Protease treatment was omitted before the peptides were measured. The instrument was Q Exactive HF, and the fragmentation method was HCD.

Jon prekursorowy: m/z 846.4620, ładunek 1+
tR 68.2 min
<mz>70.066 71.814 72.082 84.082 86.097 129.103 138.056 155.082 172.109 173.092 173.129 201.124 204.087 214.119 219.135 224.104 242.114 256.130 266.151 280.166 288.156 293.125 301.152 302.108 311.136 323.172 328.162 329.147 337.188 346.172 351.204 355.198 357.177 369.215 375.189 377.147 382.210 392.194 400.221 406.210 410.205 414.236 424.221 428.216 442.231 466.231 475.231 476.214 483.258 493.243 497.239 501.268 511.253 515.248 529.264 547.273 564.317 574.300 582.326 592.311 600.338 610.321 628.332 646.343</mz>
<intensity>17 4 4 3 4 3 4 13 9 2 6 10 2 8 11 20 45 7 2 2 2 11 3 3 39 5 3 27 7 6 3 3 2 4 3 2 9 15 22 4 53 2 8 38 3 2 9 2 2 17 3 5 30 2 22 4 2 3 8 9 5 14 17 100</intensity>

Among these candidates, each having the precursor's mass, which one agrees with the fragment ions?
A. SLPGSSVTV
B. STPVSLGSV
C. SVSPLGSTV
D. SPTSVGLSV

A, namely SLPGSSVTV.

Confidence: 99%
Peak annotations:
646.343	y7
242.114	int(PGS)
428.216	int(PGSSV)
511.253	b6-18
329.147	int(PGSS)
529.264	b6
224.104	int(PGS-18)
628.332	b7
70.066	P immonium
610.321	b7-18
219.135	y2
201.124	b2
424.221	b5-18
337.188	b4-18
173.129	a2
600.338	a7
501.268	a6
86.097	L/I immonium
72.082	V immonium
355.198	b4
375.189	int(SSVT)
442.231	b5
414.236	a5
288.156	int(SVT)